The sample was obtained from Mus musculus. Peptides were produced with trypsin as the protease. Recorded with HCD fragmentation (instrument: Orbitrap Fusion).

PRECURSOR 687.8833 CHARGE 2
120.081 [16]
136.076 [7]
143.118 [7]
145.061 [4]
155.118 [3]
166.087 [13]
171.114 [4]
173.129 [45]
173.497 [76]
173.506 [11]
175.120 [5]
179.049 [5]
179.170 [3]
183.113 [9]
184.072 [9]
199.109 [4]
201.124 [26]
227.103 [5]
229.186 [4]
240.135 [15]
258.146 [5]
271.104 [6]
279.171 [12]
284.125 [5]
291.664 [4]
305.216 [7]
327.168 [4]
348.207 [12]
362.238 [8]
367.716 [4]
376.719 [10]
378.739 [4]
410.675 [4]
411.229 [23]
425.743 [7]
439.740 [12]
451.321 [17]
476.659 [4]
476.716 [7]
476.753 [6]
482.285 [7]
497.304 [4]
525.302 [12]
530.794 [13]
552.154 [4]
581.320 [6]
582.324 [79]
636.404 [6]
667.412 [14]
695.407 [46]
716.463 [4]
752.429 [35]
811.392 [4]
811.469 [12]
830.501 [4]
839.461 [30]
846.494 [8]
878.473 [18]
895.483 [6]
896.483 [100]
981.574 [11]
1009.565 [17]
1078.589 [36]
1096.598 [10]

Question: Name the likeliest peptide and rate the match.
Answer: (tmtpro)-GYGLGSGISLF
Certainty: 99%

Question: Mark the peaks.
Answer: 166.087 y1, 279.171 y2, 362.238 b1, 525.302 b2, 582.324 b3, 695.407 b4, 752.429 b5, 839.461 b6, 896.483 b7, 1009.565 b8, 1096.598 b9, 878.473 b7-H2O, 1078.589 b9-H2O, 497.304 a2, 667.412 a4, 811.469 a6, 981.574 a8, 143.118 int GL-CO, 145.061 int GS, 171.114 int GL, 173.129 int IS-CO, 183.113 int IS-H2O, 201.124 int IS, 240.135 int LGS-H2O, 258.146 int LGS, 120.081 immonium F, 136.076 immonium Y, 305.216 cleaved tag